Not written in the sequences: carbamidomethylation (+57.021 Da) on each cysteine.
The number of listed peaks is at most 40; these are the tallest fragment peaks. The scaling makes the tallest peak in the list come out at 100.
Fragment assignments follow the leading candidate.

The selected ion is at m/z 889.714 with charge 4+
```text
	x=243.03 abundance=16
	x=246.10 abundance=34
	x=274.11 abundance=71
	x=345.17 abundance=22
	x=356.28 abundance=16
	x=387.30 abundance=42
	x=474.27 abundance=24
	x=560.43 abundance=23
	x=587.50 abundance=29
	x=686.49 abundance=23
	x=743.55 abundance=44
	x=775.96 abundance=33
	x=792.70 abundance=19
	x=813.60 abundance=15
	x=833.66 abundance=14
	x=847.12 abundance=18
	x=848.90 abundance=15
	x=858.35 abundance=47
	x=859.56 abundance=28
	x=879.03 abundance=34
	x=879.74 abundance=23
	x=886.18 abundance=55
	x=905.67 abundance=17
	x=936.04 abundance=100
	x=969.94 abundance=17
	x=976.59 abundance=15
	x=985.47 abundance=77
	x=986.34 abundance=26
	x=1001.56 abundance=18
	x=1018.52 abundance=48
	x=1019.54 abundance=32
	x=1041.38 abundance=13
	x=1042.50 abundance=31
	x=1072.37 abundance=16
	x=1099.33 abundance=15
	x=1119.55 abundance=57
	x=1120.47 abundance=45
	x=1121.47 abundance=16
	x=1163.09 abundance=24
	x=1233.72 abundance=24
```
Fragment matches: 246.10 (a2+) | 274.11 (b2+) | 345.17 (y3+) | 387.30 (b3+) | 474.27 (y4+) | 560.43 (y10++) | 587.50 (y5+) | 686.49 (y6+) | 743.55 (y7+) | 847.12 (b23+++) | 858.35 (y8+) | 879.03 (b16++) | 985.47 (b18++) | 1001.56 (y9-NH3+) | 1018.52 (y9+) | 1019.54 (y9+ M+1) | 1041.38 (b19++) | 1119.55 (y10+) | 1120.47 (y10+ M+1) | 1163.09 (b21++)
Likeliest peptide: CIIPNEKKQSGMIDAALVLNQLTCN(deam)GVLEGIR, probability 90%
Modified residues: deamidation on N25
Elemental formula: C151H259N43O49S3
Theoretical neutral mass: 3554.8259 Da

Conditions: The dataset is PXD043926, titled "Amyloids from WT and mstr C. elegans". The sample originates from Caenorhabditis elegans. Sample conditions: strain: N2; genotype: wild type; material: whole worms; time: young adult; extract: amyloid enrichment (water-recovered, NaCl-precipitated insoluble fraction). Cleavage enzyme: trypsin. For these measurements the instrument was Orbitrap Fusion Lumos and fragmentation was done by HCD. Low-resolution MS/MS; allow 0.5 m/z on fragment masses.